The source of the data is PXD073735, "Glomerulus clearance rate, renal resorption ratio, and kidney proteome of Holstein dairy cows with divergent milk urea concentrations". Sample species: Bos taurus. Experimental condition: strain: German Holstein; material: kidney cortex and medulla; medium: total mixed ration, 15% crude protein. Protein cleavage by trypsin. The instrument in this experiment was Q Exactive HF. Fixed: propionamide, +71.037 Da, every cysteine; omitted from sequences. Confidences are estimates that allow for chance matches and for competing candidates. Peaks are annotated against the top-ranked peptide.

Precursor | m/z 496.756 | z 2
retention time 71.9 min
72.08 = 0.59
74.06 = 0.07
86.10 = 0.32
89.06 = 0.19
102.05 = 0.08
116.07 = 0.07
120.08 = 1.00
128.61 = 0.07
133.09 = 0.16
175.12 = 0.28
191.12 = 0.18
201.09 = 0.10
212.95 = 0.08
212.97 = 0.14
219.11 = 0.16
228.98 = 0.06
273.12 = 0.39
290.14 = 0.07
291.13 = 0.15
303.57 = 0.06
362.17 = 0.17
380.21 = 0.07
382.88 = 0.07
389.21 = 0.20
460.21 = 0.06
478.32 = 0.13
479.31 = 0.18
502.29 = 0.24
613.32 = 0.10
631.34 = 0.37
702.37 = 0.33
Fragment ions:
m/z 72.08: immonium V
m/z 74.06: immonium T
m/z 86.10: immonium L/I
m/z 102.05: immonium E
m/z 116.07: a1
m/z 120.08: immonium F
m/z 175.12: y1
m/z 191.12: int FA-28
m/z 201.09: int AE
m/z 219.11: int FA
m/z 273.12: b2-18
m/z 290.14: y2
m/z 291.13: b2
m/z 362.17: b3
m/z 389.21: y3
m/z 502.29: y4
m/z 613.32: y5-18
m/z 631.34: y5
m/z 702.37: y6
Possible sequences: {"[Acetyl]-TFAELVDR": "99%"}
Modifications: acetylation on the N-terminus; Formula: C44H69N11O15; Monoisotopic mass: 991.4975 Da; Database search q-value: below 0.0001; Organism: Bos taurus; Order not shown by the fragments: T1-F2